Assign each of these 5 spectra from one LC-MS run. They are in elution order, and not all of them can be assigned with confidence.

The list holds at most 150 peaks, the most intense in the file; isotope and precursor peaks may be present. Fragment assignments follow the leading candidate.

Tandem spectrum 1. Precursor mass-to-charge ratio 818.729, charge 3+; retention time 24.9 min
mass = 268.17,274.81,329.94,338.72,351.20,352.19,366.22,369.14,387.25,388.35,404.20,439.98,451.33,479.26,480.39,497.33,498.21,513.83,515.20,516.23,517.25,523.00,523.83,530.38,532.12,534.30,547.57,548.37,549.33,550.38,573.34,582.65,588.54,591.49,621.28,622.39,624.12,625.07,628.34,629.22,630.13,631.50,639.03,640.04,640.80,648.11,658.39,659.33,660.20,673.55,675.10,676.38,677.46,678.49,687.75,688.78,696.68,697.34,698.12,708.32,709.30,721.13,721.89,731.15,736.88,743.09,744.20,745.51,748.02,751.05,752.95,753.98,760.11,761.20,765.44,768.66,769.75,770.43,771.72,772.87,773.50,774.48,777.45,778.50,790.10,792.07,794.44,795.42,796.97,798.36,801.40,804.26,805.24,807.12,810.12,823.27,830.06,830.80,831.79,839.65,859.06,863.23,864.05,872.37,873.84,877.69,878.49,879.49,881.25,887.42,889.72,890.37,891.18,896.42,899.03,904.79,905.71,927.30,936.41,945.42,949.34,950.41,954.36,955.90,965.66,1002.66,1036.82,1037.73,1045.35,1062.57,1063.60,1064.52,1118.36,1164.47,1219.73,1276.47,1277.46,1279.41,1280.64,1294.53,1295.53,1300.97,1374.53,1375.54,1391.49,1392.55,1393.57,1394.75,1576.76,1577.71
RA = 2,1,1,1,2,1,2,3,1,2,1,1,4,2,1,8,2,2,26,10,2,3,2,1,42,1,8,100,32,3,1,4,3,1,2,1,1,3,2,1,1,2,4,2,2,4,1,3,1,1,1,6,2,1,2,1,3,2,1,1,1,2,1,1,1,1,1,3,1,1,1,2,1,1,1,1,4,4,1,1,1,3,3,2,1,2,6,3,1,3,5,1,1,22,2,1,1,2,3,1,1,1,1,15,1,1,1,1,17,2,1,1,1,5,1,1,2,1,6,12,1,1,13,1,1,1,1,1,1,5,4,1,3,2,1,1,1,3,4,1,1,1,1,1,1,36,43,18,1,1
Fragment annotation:
ion	m/z
y1 +K(tmtpro)	451.33
y2 +P	548.37
y3 +Q	676.38
y7	1062.57
y7++	532.12
y8++ +L	588.54
b8	1279.41
b9 +L	1392.55
b10++ +P	745.51
b14++	954.36
y3-NH3	659.33
b4-H2O	770.43
b9-H2O++	687.75
b13-H2O++ or b13-NH3++	881.25
y2 isotope	549.33
y3-NH3 isotope	660.20
y3 isotope	677.46
y7 isotope	1063.60
What it could be:
* (tmtpro)-TQSS(ph)SC(cam)EDLPSTTQPK(tmtpro) [likely]
* (tmtpro)-TQSSS(ph)C(cam)EDLPSTTQPK(tmtpro) [long shot]
* (tmtpro)-TQS(ph)SSC(cam)EDLPSTTQPK(tmtpro) [long shot]
These differ only in where the modification sits.
Protein's organism: Mus musculus

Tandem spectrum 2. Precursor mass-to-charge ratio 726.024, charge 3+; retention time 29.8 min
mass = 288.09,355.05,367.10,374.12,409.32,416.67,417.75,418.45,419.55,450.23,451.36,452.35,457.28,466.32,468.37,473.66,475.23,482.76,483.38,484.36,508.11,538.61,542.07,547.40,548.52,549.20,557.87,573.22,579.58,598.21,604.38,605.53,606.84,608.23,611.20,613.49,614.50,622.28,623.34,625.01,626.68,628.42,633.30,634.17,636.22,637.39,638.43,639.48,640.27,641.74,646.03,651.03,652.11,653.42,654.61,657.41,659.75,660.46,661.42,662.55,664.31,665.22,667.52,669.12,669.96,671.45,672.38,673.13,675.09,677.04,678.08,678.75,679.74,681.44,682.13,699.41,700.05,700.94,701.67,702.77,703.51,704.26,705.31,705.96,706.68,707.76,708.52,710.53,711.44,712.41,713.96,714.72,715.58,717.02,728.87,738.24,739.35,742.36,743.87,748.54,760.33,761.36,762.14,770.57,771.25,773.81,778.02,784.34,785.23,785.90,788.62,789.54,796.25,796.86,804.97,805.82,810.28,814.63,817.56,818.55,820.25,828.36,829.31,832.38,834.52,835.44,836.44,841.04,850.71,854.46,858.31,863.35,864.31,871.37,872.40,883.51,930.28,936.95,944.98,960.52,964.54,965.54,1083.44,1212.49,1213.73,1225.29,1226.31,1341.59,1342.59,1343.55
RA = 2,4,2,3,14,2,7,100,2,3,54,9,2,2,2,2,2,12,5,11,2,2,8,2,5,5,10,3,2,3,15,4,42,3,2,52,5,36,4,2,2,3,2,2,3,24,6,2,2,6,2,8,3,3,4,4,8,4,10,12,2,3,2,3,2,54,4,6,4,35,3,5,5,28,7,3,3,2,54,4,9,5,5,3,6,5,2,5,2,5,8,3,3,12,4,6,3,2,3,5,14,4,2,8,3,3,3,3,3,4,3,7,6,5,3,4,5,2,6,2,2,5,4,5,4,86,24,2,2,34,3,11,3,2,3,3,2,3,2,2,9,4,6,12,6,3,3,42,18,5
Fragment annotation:
ion	m/z
y1 +K(tmtpro)	451.36
y2 +W	637.39
y4 +PT	835.44
y4++	418.45
y5 +E	964.54
y5++	482.76
y8++ +PQE	659.75
y9++ +S	703.51
b4	604.38
b5 +S(ph)	771.25
b6 +S	858.31
b8 +PQ	1083.44
b9 +E	1212.49
b9++	606.84
b10 +E	1341.59
b10++	671.45
b13++ +PTW	863.35
y8-H2O++	651.03
b6-H3PO4	760.33
b9-H3PO4++	557.87
b10-H3PO4++	622.28
b10-H2O++	662.55
b13-H2O++	854.46
y1 isotope	452.35
b4 isotope	605.53
y2 isotope	638.43
y4 isotope	836.44
y5 isotope	965.54
b10 isotope	1342.59
What it could be:
* (tmtpro)-GGGQS(ph)SPQEEPTWK(tmtpro) [likely]
* (tmtpro)-GGGQSS(ph)PQEEPTWK(tmtpro) [long shot]
These differ only in where the modification sits.
Protein's organism: Mus musculus

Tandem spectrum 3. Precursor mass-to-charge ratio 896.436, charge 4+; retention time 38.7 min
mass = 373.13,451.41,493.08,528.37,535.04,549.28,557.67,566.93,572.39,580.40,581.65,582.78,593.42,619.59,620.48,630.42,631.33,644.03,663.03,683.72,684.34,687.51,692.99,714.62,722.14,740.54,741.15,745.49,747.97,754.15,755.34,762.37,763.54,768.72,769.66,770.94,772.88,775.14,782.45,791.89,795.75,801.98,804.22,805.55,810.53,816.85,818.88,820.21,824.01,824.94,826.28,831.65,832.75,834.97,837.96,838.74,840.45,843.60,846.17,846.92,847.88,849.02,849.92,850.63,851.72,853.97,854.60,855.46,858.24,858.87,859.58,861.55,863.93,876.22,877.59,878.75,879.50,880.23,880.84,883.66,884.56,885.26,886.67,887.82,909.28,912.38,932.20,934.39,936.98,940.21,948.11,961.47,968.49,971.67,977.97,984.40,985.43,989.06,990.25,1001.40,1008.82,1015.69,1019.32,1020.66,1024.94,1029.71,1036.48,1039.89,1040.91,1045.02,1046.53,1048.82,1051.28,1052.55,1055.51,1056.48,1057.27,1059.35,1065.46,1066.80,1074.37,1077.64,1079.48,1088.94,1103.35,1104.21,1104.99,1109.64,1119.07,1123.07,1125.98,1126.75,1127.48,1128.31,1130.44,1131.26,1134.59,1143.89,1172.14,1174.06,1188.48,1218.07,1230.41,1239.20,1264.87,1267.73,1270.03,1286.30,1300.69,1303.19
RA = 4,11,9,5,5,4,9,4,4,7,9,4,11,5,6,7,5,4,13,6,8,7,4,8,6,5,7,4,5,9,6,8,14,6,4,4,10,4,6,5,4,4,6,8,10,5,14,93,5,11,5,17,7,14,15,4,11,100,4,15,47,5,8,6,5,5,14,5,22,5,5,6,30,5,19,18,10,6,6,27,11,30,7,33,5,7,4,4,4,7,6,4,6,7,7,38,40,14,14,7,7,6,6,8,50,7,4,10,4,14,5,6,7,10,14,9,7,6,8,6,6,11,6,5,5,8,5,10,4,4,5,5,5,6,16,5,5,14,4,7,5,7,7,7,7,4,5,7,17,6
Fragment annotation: no assignments
What it could be: not identified

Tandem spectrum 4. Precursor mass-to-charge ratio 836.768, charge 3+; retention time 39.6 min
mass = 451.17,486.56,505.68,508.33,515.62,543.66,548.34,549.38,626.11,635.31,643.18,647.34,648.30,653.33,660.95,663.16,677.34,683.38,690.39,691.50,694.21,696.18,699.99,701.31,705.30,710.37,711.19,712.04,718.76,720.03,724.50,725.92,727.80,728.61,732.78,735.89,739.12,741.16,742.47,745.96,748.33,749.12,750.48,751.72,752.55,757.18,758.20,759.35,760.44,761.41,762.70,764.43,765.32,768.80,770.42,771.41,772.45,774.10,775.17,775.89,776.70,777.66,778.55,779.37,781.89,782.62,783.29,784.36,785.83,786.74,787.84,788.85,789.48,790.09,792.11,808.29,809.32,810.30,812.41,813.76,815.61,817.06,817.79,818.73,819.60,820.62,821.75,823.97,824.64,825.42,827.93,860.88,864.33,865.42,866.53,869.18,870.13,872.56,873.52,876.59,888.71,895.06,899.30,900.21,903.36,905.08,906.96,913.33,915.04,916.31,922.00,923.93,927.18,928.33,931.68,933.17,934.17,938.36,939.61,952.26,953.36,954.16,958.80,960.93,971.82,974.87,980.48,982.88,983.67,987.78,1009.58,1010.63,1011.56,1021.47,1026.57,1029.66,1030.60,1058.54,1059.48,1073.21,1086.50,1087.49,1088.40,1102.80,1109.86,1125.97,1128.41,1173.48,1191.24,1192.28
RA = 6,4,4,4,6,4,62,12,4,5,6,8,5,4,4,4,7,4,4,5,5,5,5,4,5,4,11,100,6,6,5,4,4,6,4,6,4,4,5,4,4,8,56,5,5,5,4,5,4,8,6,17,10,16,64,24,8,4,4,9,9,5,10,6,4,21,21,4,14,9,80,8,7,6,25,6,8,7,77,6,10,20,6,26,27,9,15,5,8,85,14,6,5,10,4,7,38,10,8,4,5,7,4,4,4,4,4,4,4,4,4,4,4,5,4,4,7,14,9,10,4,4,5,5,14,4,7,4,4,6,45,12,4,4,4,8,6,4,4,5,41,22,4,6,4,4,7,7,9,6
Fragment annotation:
ion	m/z
y2 +PK(tmtpro)	548.34
y4 +SE	764.43
y5 +T	865.42
y11++	750.48
y12++ +A	785.83
y14++ +PA	870.13
b5	770.42
b8 +PAA	1009.58
b18++	1029.66
y13-H2O++	812.41
y2 isotope	549.38
y4 isotope	765.32
b5 isotope	771.41
y5 isotope	866.53
b8 isotope	1010.63
What it could be:
* (tmtpro)-PAPTVPAAPSS(ph)PDATSEPK(tmtpro) [likely]
* (tmtpro)-PAPTVPAAPS(ph)SPDATSEPK(tmtpro) [long shot]
* (tmtpro)-PAPTVPAAPSSPDAT(ph)SEPK(tmtpro) [long shot]
These differ only in where the modification sits.
Protein's organism: Mus musculus

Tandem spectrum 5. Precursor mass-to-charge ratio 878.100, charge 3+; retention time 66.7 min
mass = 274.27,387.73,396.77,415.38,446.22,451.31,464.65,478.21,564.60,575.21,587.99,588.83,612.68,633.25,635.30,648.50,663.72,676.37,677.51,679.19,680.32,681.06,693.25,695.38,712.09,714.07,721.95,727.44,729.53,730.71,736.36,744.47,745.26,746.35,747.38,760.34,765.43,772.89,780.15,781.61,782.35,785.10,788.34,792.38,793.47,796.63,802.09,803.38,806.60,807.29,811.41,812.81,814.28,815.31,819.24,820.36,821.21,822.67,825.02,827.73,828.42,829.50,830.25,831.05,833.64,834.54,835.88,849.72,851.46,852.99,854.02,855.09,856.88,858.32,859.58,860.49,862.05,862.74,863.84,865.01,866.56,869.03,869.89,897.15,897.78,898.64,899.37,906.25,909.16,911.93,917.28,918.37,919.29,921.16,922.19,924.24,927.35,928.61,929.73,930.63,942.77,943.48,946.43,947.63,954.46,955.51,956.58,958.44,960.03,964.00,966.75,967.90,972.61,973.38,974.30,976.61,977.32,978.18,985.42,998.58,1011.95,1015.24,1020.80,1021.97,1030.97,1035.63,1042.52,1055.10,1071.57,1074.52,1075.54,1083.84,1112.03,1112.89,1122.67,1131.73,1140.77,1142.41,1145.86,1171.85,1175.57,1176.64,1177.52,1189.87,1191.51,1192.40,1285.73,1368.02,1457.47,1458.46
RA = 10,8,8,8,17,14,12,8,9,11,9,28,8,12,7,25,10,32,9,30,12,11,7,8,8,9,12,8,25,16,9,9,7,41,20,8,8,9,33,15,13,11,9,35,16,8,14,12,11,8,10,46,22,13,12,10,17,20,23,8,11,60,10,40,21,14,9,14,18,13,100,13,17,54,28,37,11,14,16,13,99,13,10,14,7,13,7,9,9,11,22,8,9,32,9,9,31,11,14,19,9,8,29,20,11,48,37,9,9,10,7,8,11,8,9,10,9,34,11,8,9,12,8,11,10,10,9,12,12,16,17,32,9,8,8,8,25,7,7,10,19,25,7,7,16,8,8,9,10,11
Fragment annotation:
ion	m/z
y2 +VR	274.27
y4 +GD	446.22
y5 +E	575.21
y6 +T	676.37
y10	1142.41
y13 +PAF	1457.47
y14++ +T	780.15
b3 +(tmtpro)-NDV	633.25
b4 +I	746.35
b6 +TV	946.43
b7 +Q	1074.52
b8 +T	1175.57
b12++	781.61
b18++	1122.67
b5-H2O	829.50
y6 isotope	677.51
b4 isotope	747.38
b6 isotope	947.63
y13 isotope	1458.46
What it could be:
* (tmtpro)-NDVITVQTPAFAES(ph)VTEGDVR [very likely]
* (tmtpro)-NDVITVQTPAFAESVT(ph)EGDVR [long shot]
These differ only in where the modification sits.
Mods: a TMTpro tag on the N-terminus and phosphorylation on S14 | Formula: C104[13C]7H180N27[15N]2O42P | Calculated mass: 2631.2754 Da | Protein's organism: Mus musculus | Termini: one end was not made by the enzyme | Residues whose order the peaks leave open: N1-V3, T5-V6, P9-F11, E13-V15, V20-R21

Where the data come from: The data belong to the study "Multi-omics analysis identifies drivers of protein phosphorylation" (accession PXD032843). The sample comes from Mus musculus. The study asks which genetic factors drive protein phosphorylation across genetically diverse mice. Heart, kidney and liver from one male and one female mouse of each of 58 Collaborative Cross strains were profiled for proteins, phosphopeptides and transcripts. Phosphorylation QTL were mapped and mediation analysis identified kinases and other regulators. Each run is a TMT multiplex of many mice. Sample conditions: strain: Collaborative Cross strains (mixed in multiplex); material: kidney; treatment: fasted 6 hours; extract: Fe-NTA phosphopeptide enrichment; multiplexed samples: male and female mice of 58 Collaborative Cross strains plus pooled reference. Cleavage enzyme: Lys-C. Method used for fragmentation: CID. Fragment m/z values are accurate only to about 0.5.